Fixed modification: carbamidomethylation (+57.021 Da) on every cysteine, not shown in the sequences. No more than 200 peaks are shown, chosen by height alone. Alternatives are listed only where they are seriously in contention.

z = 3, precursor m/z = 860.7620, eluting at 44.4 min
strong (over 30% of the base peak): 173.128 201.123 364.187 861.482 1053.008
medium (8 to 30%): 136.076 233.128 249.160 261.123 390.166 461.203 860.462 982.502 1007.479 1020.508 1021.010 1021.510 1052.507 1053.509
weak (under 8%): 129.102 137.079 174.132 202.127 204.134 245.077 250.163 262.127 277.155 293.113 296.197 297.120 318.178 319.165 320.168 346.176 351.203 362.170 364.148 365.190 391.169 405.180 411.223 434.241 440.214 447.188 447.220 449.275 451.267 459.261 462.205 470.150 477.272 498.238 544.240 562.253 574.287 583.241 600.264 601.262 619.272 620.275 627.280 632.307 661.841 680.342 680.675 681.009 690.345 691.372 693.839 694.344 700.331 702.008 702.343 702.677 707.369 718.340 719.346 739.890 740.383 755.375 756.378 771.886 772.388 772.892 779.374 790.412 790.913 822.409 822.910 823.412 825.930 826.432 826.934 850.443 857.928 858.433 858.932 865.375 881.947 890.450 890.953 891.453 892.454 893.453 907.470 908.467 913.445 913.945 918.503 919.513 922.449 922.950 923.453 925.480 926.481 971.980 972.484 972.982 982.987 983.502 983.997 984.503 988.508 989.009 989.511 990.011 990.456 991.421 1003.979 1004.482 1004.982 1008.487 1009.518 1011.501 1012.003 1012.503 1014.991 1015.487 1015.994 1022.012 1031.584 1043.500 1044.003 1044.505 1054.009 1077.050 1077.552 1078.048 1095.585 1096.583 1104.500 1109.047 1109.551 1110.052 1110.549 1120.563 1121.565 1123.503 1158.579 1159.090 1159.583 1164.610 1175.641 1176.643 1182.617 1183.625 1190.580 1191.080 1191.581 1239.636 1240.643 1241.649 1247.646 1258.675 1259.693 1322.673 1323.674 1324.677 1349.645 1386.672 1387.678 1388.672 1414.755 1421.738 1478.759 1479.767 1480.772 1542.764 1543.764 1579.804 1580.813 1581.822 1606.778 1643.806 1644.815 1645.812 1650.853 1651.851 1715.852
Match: TVYLPYEATGVM[+15.9949]GSIGGIKEM[+15.9949]FKG (near certain)
Theoretical neutral mass: 2579.2651 Da | Mass error: -0.4 ppm | Explained intensity: 79% | Bond coverage: 19 of 23
Annotation: 136.076: immonium Y, 137.079: immonium Y isotope, 173.128: a(2)+, 174.132: a(2)+ isotope, 201.123: b(2)+, 202.127: b(2)+ isotope, 204.134: y(2)+, 233.128: int. PY-CO, 249.160: int. YL-CO, 250.163: int. YL-CO isotope, 261.123: int. PY, 262.127: int. PY isotope, 277.155: int. YL, 293.113: int. YE, 346.176: b(3)-H2O+, 351.203: y(3)+, 364.148: int. YEA, 364.187: b(3)+, 365.190: b(3)+ isotope, 390.166: int. PYE, 391.169: int. PYE isotope, 405.180: int. KEM[+15.9949], 434.241: y(4)-CH4SO+, 449.275: a(4)+, 459.261: b(4)-H2O+, 461.203: int. PYEA, 462.205: int. PYEA isotope, 477.272: b(4)+, 498.238: y(4)+, 562.253: int. PYEAT, 619.272: int. PYEATG, 620.275: int. PYEATG isotope, 627.280: y(5)+, 661.841: y(13)-CH4SO++, 691.372: y(6)-CH4SO+, 693.839: y(13)++, 694.344: y(13)++ isotope, 739.890: y(15)-CH4SO++, 755.375: y(6)+, 756.378: y(6)+ isotope, 771.886: y(15)++, 772.388: y(15)++ isotope, 772.892: y(15)++ 2nd isotope, 790.412: y(16)-CH4SO++, 790.913: y(16)-CH4SO++ isotope, 822.409: y(16)++, 822.910: y(16)++ isotope, 823.412: y(16)++ 2nd isotope, 825.930: y(17)-CH4SO++, 826.432: y(17)-CH4SO++ isotope, 826.934: y(17)-CH4SO++ 2nd isotope, 850.443: y(7)-H2O+, 857.928: y(17)++, 858.433: y(17)++ isotope, 858.932: y(17)++ 2nd isotope, 861.482: y(8)-CH4SO+, 890.450: y(18)-CH4SO++, 890.953: y(18)-CH4SO++ isotope, 891.453: y(18)-CH4SO++ 2nd isotope, 907.470: y(8)-H2O+, 908.467: y(8)-H2O+ isotope, 913.445: y(18)-H2O++, 913.945: y(18)-H2O++ isotope, 918.503: y(9)-CH4SO+, 919.513: y(9)-CH4SO+ isotope, 922.449: y(18)++, 922.950: y(18)++ isotope, 923.453: y(18)++ 2nd isotope, 925.480: y(8)+, 926.481: y(8)+ isotope, 971.980: y(19)-CH4SO++, 972.484: y(19)-CH4SO++ isotope, 972.982: y(19)-CH4SO++ 2nd isotope, 982.502: y(9)+, 983.502: y(9)+ isotope, 984.503: y(9)+ 2nd isotope, 1003.979: y(19)++, 1004.482: y(19)++ isotope, 1004.982: y(19)++ 2nd isotope, 1020.508: b(9)-H2O+, 1021.510: b(9)-H2O+ isotope, 1031.584: y(10)-CH4SO+, 1043.500: y(20)-H2O++, 1044.003: y(20)-H2O++ isotope, 1044.505: y(20)-H2O++ 2nd isotope, 1052.507: y(20)++, 1053.008: y(20)++ isotope, 1053.509: y(20)++ 2nd isotope, 1054.009: y(20)++ 3rd isotope, 1077.050: y(21)-CH4SO++, 1077.552: y(21)-CH4SO++ isotope, 1078.048: y(21)-CH4SO++ 2nd isotope, 1095.585: y(10)+, 1096.583: y(10)+ isotope, 1109.047: y(21)++, 1109.551: y(21)++ isotope, 1110.052: y(21)++ 2nd isotope, 1110.549: y(21)++ 3rd isotope, 1158.579: y(22)-CH4SO++, 1159.090: y(22)-CH4SO++ isotope, 1159.583: y(22)-CH4SO++ 2nd isotope, 1164.610: y(11)-H2O+, 1175.641: y(12)-CH4SO+, 1176.643: y(12)-CH4SO+ isotope, 1182.617: y(11)+, 1183.625: y(11)+ isotope, 1190.580: y(22)++, 1191.080: y(22)++ isotope, 1191.581: y(22)++ 2nd isotope, 1239.636: y(12)+, 1240.643: y(12)+ isotope, 1241.649: y(12)+ 2nd isotope, 1322.673: y(13)-CH4SO+, 1323.674: y(13)-CH4SO+ isotope, 1324.677: y(13)-CH4SO+ 2nd isotope, 1386.672: y(13)+, 1387.678: y(13)+ isotope, 1388.672: y(13)+ 2nd isotope, 1421.738: y(14)-CH4SO+, 1478.759: y(15)-CH4SO+, 1479.767: y(15)-CH4SO+ isotope, 1480.772: y(15)-CH4SO+ 2nd isotope, 1542.764: y(15)+, 1543.764: y(15)+ isotope, 1579.804: y(16)-CH4SO+, 1580.813: y(16)-CH4SO+ isotope, 1581.822: y(16)-CH4SO+ 2nd isotope, 1643.806: y(16)+, 1644.815: y(16)+ isotope, 1645.812: y(16)+ 2nd isotope, 1650.853: y(17)-CH4SO+, 1651.851: y(17)-CH4SO+ isotope

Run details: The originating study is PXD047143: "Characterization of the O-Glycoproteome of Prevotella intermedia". This one is from Prevotella intermedia ATCC 25611 = DSM 20706. Sample conditions: strain: ATCC 25611. Protease for the digest: trypsin. Data were collected on Orbitrap Fusion Lumos.